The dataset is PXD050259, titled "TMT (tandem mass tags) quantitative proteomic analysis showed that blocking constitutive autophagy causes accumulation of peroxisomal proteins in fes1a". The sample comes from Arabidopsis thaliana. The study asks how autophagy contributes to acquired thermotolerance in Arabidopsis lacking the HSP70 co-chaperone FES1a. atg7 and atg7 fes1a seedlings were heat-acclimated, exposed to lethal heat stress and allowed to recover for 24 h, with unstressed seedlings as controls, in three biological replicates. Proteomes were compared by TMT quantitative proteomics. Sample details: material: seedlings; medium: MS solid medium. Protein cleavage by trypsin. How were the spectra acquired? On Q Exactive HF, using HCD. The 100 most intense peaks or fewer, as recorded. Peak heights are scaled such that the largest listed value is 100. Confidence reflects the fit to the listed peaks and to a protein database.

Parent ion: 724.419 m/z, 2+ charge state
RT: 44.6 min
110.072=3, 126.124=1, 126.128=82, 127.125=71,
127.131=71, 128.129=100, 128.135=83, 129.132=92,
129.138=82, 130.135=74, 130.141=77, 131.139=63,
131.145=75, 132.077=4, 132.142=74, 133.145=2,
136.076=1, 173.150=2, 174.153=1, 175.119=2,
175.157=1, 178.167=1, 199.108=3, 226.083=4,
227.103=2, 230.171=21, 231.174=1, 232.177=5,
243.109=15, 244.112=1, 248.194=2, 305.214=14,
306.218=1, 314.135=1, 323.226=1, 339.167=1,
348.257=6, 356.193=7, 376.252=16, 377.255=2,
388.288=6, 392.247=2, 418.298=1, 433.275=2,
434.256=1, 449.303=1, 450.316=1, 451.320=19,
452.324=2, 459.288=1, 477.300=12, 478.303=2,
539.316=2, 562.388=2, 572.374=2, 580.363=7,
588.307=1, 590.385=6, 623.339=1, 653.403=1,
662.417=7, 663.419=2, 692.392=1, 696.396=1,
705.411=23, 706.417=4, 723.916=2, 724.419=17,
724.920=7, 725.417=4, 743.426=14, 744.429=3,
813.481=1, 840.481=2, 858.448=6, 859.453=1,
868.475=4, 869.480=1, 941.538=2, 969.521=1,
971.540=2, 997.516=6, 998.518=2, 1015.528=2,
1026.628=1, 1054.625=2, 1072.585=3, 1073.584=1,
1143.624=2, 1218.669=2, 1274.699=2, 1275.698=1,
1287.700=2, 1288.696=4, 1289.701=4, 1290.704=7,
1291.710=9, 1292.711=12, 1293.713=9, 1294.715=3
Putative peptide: (tmtpro)-ATIDYEK(tmtpro), secure
Monoisotopic mass: 1446.8215 Da
Explained intensity: 87%
Measured neutral mass: 1446.823 Da
Order not shown by the fragments: none
Annotation: 126.12 [tag reporter] | 126.13 [tag reporter] | 127.13 [tag reporter] | 127.13 [tag reporter] | 128.13 [tag reporter] | 128.14 [tag reporter] | 129.13 [tag reporter] | 129.14 [tag reporter] | 130.14 [tag reporter] | 130.14 [tag reporter] | 131.14 [tag reporter] | 131.15 [tag reporter] | 132.14 [tag reporter] | 133.15 [tag reporter] | 136.08 [Y immonium] | 305.21 [intact tag] | 306.22 [intact tag iso1] | 348.26 [a1] | 376.25 [b1] | 377.26 [b1 iso1] | 449.30 [a2] | 451.32 [y1] | 452.32 [y1 iso1] | 459.29 [b2-H2O] | 477.30 [b2] | 478.30 [b2 iso1] | 562.39 [a3] | 572.37 [b3-H2O] | 580.36 [y2] | 590.39 [b3] | 705.41 [b4] | 706.42 [b4 iso1] | 724.42 [precursor^2+] | 724.92 [precursor^2+ iso1] | 725.42 [y3-H2O] | 743.43 [y3] | 744.43 [y3 iso1] | 840.48 [a5] | 858.45 [y4] | 859.45 [y4 iso1] | 868.48 [b5] | 869.48 [b5 iso1] | 969.52 [a6] | 971.54 [y5] | 997.52 [b6] | 998.52 [b6 iso1] | 1072.59 [y6] | 1073.58 [y6 iso1]